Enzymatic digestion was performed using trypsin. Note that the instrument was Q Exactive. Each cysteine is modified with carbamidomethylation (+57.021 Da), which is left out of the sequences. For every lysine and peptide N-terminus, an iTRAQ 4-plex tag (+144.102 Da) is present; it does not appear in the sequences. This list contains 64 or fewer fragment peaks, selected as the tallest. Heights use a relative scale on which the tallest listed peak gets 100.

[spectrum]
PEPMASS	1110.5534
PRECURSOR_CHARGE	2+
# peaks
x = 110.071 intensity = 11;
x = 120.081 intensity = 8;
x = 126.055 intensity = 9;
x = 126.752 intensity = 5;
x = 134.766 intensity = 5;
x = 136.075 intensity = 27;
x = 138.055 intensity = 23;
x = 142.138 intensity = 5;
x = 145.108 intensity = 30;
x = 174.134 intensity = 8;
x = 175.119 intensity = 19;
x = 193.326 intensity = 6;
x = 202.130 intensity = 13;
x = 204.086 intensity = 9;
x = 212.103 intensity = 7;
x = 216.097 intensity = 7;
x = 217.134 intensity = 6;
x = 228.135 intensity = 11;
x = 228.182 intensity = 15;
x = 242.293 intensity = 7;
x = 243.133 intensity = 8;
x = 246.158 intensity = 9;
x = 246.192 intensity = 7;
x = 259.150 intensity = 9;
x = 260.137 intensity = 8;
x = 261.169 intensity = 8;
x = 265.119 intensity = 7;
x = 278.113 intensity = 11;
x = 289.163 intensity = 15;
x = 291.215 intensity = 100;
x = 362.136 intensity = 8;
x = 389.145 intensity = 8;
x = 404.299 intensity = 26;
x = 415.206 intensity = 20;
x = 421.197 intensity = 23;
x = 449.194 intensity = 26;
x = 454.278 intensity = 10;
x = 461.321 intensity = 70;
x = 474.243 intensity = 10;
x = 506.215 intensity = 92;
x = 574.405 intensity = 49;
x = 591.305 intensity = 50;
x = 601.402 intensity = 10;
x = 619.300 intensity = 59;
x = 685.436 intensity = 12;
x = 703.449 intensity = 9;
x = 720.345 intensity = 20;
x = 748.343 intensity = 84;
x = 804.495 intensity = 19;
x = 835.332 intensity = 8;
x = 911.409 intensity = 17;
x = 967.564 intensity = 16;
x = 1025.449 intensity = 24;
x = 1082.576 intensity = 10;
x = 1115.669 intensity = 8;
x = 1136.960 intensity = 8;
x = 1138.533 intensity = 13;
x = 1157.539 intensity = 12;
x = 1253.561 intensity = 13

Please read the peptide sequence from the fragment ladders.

Precursor m/z 1110.5534, charge 2+, neutral mass 2219.092 Da.

y series from the C-terminal end, starting value H2O + H+ (19.018):
y1 291.215: +272.197 = K(+144.10)
y2 404.299: +113.084 = L/I
y3 461.321: +57.022 = G
y4 574.405: +113.084 = L/I
y5 703.449: +129.044 = E
y6 804.495: +101.046 = T
y7 967.564: +163.069 = Y
y8 1082.576: +115.012 = D
The gap from the last y ion to the whole peptide (MH+) is 1137.52, which corresponds to a stretch that the mass alone does not identify

Start at 1.007 (a proton) and follow the b series from the N-terminus:
b1 202.130: +201.123 = G with the terminal +144.10
b2 289.163: +87.033 = S
b3 449.194: +160.031 = C(+57.02)
b4 506.215: +57.021 = G
b5 619.300: +113.085 = L/I
b6 748.343: +129.043 = E
b7 911.409: +163.066 = Y
b8 1025.449: +114.040 = N
b9 1138.533: +113.084 = L/I
b10 1253.561: +115.028 = D

For the matched peptide, GSCGLEYNLDYTELGLK, the calculated mass is 2219.102 Da. The masses do not tell L from I, so that choice is not read from the ladders.

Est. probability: 99%
Fragment annotation:
  291.215 y1
  506.215 b4
  748.343 b6
  461.321 y3
  619.300 b5
  591.305 a5
  574.405 y4
  145.108 intact tag
  136.075 imm Y
  449.194 b3
  404.299 y2
  1025.449 b8
  421.197 a3
  720.345 a6
  804.495 y6
  911.409 b7
  967.564 y7
  289.163 b2
  202.130 b1
  1253.561 b10
  1138.533 b9
  685.436 y5-H2O
  228.135 NL internal
  278.113 YN internal
  1082.576 y8
  703.449 y5
  243.133 LE internal
  261.169 a2
  174.134 a1
  265.119 YT internal